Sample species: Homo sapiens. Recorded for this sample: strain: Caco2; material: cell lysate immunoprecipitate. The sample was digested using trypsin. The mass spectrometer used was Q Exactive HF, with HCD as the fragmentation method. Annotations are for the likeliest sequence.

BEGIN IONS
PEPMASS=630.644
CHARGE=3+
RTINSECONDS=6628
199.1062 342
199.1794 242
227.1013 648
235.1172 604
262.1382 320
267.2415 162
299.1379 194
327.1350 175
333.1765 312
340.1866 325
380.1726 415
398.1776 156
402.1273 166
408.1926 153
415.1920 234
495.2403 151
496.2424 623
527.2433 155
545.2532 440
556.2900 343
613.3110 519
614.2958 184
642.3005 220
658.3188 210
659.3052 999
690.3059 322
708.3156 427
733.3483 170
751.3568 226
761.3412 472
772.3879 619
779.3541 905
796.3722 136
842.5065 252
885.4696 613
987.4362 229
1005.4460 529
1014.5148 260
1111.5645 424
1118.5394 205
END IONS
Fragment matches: 199.1062: int PE-CO, 227.1013: int PE, 235.1172: b2, 262.1382: y2, 299.1379: int YY-CO, 327.1350: int YY, 333.1765: y3, 340.1866: int PEL, 380.1726: b3-H2O, 398.1776: b3, 408.1926: int PYF, 496.2424: y4, 527.2433: b4-H2O, 545.2532: b4, 556.2900: y9^2, 659.3052: y5, 690.3059: b5-H2O, 708.3156: b5, 751.3568: a6, 761.3412: b6-H2O, 772.3879: y6, 779.3541: b6, 885.4696: y7, 987.4362: b8-H2O, 1005.4460: b8, 1014.5148: y8, 1111.5645: y9, 1118.5394: b9
Best match: HPYFYAPELLYYAN[Deamidated]K
ID confidence: very high, 99%
Modified residues: deamidation on N14
Formula: C94H124N18O24
Calculated mass: 1888.9036 Da
Backbone bonds with an ion: 12 of 14
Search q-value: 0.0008
Species: Bos taurus